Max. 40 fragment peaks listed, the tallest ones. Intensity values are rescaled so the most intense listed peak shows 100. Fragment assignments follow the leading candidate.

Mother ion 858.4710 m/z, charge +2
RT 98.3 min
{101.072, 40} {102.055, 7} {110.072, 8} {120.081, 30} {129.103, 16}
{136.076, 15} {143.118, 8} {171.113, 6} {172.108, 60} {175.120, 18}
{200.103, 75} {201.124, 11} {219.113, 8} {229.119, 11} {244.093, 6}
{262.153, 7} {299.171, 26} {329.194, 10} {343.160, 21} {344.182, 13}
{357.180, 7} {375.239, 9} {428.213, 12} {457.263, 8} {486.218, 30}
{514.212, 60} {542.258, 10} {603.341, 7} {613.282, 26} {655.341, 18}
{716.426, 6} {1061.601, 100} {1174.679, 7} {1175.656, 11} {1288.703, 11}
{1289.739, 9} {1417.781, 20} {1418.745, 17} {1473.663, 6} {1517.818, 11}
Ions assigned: 175.120 is y1+; 262.153 is y2+; 375.239 is y3+; 603.341 is y5+; 716.426 is y6+; 1061.601 is y9+; 1174.679 is y10+; 1288.703 is y11+; 1417.781 is y12+; 200.103 is b2+; 299.171 is b3+; 428.213 is b4+; 542.258 is b5+; 655.341 is b6+; 101.072 is a1+; 172.108 is a2+; 143.118 is int AV-CO; 171.113 is int AV; 201.124 is int LS; 229.119 is int VE; 244.093 is int EN; 343.160 is int VEN; 357.180 is int ENL; 102.055 is Imm-E; 120.081 is Imm-F
Proposed sequence: [+57.0215]-AAVENLPTFLVELSR (moderate)

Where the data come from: Organisms in this study: Escherichia coli and Homo sapiens. The sample: strain: HEK-293; material: cells; method: Q Exactive, data-dependent HCD, unlabeled. enzyme=trypsin. Fragmentation: HCD.